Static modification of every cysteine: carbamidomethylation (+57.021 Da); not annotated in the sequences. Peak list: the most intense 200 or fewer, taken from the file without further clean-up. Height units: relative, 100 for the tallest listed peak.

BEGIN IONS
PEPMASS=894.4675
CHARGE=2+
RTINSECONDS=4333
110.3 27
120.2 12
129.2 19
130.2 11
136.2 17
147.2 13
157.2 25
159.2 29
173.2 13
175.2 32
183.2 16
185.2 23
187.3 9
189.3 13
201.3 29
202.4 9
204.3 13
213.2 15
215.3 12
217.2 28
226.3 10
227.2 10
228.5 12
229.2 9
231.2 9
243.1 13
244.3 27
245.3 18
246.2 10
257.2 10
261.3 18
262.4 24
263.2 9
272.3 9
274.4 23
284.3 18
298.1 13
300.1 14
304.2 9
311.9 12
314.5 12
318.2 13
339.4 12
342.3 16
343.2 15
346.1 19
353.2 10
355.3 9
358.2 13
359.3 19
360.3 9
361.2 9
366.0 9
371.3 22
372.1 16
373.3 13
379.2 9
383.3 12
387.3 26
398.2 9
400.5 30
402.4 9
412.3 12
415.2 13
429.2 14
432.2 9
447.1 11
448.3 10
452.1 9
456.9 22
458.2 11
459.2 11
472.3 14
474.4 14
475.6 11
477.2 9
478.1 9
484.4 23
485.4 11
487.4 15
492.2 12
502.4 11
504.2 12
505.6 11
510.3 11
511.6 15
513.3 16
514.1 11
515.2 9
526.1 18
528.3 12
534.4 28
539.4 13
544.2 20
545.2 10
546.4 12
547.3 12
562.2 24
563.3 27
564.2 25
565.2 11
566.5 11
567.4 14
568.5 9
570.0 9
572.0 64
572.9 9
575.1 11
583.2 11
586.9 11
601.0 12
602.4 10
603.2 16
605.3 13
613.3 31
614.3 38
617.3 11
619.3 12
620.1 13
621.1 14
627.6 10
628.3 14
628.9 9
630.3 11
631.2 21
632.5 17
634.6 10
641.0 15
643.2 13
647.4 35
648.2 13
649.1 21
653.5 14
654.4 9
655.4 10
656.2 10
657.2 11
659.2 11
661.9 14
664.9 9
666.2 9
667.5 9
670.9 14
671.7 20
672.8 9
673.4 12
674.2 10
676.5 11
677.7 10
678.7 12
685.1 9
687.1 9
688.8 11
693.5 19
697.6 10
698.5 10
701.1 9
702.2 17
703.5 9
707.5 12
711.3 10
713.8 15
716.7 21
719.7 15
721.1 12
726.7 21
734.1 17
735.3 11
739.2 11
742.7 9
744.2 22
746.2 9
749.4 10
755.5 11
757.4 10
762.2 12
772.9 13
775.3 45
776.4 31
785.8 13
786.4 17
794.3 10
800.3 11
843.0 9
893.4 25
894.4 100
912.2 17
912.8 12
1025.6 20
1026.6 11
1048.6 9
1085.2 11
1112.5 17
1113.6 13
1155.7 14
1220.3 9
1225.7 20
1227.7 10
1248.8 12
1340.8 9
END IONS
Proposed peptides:
1. SETEDSILHQLFIVR via the M+1 peak [probable, 90%]
Molecular formula: C79H127N21O26
Theoretical neutral mass: 1785.9261 Da
Cleavages seen: 13 of 14
Protein: DCC-interacting protein 13-alpha (Appl1, Q8K3H0)
Position in protein: 490-504
Precursor neutral mass: 1786.920 Da (M+1 peak)
Order not shown by the fragments: S1-E2
Peaks accounted for: immonium H (110.3); immonium F (120.2); y1-H2O (157.2); y1 (175.2); b2 (217.2); y2 (274.4); b3 (318.2); y3 (387.3); b4-H2O (429.2); b4 (447.1); y7 2+ (456.9); y4 (534.4); b5-H2O (544.2); b5 (562.2); y10 2+ (613.3); y5 (647.4); y5 M+1 (648.2); b6 (649.1); y6 (775.3); y8 (1025.6); y8 M+1 (1026.6); y10 (1225.7); y11 (1340.8)

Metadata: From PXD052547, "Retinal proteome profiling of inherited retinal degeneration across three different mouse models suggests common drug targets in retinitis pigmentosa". Sample organism: Mus musculus. The sample was digested using trypsin. Peptides were fragmented with HCD and the spectra were recorded on Orbitrap Fusion Lumos. Low-resolution MS/MS; allow 0.5 m/z on fragment masses.